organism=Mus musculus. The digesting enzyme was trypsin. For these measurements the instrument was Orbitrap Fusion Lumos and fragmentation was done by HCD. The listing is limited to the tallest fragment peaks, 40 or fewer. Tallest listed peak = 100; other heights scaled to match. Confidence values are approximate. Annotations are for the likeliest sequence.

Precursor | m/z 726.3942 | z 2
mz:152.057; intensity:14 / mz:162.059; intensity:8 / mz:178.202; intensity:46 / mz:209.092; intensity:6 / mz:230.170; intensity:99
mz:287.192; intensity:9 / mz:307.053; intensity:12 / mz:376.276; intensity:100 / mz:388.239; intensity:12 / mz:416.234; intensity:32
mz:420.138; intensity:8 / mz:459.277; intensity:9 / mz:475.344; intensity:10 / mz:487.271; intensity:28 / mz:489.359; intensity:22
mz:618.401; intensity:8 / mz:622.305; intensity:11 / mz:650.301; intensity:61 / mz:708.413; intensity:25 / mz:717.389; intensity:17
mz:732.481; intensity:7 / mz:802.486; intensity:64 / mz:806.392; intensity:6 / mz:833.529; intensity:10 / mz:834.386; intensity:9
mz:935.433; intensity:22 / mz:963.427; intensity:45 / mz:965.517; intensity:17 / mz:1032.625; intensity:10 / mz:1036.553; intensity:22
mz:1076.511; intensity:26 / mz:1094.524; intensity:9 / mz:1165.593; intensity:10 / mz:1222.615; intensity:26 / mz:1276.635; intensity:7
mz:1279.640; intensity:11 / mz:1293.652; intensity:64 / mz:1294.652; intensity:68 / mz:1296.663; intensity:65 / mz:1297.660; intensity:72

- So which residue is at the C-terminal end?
  The residue is lysine (K).

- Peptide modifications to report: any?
  Yes. Modification list: a TMT 6/10/11-plex tag on the N-terminus, dioxidation on M4 and a TMT 6/10/11-plex tag on K9.

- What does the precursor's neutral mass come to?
  The value is 1450.774 Da, the product of (m/z − 1.00728) and 2.

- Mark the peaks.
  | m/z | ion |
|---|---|
| 376.276 | y1 |
| 489.359 | y2 |
| 618.401 | y3 |
| 802.486 | y5 |
| 965.517 | y6 |
| 1036.553 | y7 |
| 1165.593 | y8 |
| 287.192 | b1 |
| 416.234 | b2 |
| 487.271 | b3 |
| 650.301 | b4 |
| 834.386 | b6 |
| 963.427 | b7 |
| 1076.511 | b8 |
| 388.239 | a2 |
| 459.277 | a3 |
| 622.305 | a4 |
| 806.392 | a6 |
| 935.433 | a7 |
| 717.389 | precursor-H2O(2+) |
| 230.170 | intact tag |

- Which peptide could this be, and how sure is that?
  (tmt)-GEAM(diox)PSELK(tmt) (fairly confident, 90%)

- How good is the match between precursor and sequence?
  From the calculated m/z, 726.3944, an error of -0.3 ppm follows.

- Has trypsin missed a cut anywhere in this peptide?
  Zero.